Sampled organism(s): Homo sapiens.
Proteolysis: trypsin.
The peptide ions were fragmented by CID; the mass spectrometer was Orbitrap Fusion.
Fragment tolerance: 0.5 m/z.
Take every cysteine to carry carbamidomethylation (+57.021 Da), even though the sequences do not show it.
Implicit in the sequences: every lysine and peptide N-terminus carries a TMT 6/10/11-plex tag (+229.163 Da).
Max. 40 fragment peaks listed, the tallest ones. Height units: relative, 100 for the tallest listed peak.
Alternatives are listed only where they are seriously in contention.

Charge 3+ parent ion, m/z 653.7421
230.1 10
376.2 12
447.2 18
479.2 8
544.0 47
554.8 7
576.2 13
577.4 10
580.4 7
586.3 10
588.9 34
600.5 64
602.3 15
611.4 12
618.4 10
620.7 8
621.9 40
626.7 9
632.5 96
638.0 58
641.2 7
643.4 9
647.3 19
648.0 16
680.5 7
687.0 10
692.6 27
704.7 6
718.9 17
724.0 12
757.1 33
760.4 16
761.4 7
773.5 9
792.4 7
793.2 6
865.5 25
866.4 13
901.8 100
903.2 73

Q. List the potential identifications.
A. PSVSKEILAEAK (prob. 99%)

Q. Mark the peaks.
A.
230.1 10 ?
376.2 12 y1
447.2 18 y2
479.2 8 b5 2+
544.0 47 b6 2+
554.8 7 ?
576.2 13 y3
577.4 10 ?
580.4 7 ?
586.3 10 ?
588.9 34 ?
600.5 64 b7 2+
602.3 15 ?
611.4 12 ?
618.4 10 ?
620.7 8 ?
621.9 40 ?
626.7 9 ?
632.5 96 ?
638.0 58 ?
641.2 7 ?
643.4 9 ?
647.3 19 y4
648.0 16 ?
680.5 7 y8 2+
687.0 10 ?
692.6 27 b9 2+
704.7 6 ?
718.9 17 ?
724.0 12 y9 2+
757.1 33 b10 2+
760.4 16 y5
761.4 7 y5 isotope
773.5 9 y10 2+
792.4 7 b11 2+
793.2 6 ?
865.5 25 ?
866.4 13 ?
901.8 100 ?
903.2 73 ?

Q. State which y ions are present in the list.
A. y1, y2, y3, y4, y5, y8, y9 and y10.

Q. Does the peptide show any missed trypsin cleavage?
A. The number of missed sites is 1: after K5.